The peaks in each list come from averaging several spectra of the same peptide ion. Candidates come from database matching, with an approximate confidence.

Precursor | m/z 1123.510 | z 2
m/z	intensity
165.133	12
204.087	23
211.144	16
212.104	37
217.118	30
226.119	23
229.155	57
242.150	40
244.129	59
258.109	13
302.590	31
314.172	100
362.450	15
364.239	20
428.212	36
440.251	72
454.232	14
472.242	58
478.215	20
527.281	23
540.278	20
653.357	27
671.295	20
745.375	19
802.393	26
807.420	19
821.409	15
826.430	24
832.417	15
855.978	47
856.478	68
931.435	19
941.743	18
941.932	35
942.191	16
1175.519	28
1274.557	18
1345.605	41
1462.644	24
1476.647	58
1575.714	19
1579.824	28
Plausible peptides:
1. LQEDGGAVMAVEDEGPGIDESK - 0.90
Modified residues: none
Fragment matches: 478.215 [y4+], 745.375 [y7+], 802.393 [y8+], 931.435 [y9+], 1175.519 [y11+], 1274.557 [y12+], 1345.605 [y13+], 1476.647 [y14+], 1575.714 [y15+], 242.150 [b2+], 671.295 [b7+], 217.118 [y2-NH3+], 212.104 [int GPG]

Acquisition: Source organism: Escherichia coli. The method of fragmentation was HCD.